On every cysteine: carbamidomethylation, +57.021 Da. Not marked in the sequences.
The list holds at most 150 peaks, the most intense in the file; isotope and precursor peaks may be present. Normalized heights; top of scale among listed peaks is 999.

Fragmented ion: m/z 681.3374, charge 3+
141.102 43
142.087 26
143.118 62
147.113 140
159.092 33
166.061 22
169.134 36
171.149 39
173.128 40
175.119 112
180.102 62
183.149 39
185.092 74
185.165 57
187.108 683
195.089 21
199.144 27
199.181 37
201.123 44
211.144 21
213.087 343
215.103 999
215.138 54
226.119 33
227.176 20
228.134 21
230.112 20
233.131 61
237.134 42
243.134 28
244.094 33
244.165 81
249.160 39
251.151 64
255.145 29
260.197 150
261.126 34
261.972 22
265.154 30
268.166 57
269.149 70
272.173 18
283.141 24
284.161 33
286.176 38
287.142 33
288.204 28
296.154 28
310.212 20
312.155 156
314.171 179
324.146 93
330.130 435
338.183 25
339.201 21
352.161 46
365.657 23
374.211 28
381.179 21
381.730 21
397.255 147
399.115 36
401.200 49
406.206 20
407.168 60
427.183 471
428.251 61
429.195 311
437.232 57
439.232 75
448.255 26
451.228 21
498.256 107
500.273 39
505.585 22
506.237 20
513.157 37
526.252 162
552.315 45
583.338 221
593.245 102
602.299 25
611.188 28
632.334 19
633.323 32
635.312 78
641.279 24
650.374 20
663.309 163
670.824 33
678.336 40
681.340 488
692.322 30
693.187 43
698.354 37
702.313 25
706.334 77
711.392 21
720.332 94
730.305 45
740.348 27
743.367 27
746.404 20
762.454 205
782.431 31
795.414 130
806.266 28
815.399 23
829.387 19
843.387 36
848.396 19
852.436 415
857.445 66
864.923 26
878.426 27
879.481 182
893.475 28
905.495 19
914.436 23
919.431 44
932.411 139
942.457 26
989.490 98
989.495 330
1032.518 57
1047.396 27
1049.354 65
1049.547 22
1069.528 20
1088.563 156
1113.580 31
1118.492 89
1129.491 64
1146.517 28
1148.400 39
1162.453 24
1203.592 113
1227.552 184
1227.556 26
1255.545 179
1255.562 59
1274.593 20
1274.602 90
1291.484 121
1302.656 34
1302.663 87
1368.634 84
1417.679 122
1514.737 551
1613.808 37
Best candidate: VDVDVPDVDVHGPDWHLK
Confidence: 99%
Alternatives: n/a
Modified residues: none; Chemical formula: C92H136N24O29; Monoisotopic mass: 2040.9905 Da; Bond coverage: 15 of 17; Measured neutral mass: 2040.990 Da
Peak assignments: 147.113 y1, 159.092 immonium W, 185.092 int PD-28, 187.108 a2, 195.089 int HG, 213.087 int PD, 215.103 b2, 237.134 int VH, 251.151 int HL, 260.197 y2, 286.176 a3, 312.155 int DVP, 314.171 b3, 324.146 int WH, 330.130 int DVD, 352.161 int DVH, 397.255 y3, 401.200 a4, 407.168 int HGPD, 427.183 int DVPD, 429.195 b4, 437.232 int WHL, 451.228 int VDVH, 526.252 int PDVDV, 583.338 y4, 602.299 y10(2+), 663.309 int PDVDVH, 681.340 parent(3+), 740.348 b7, 795.414 y6, 852.436 y7, 864.923 y15(2+), 989.495 y8, 1088.563 y9, 1203.592 y10, 1302.656 y11, 1417.679 y12, 1514.737 y13, 1613.808 y14

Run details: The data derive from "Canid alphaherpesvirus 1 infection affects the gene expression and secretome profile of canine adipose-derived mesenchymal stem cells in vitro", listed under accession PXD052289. Source organism: Canis lupus familiaris. Experimental condition: material: secretome (conditioned medium) of adipose-derived mesenchymal stem cells; medium: DMEM low glucose. Digestion enzyme: trypsin. Source instrument: Q Exactive Plus.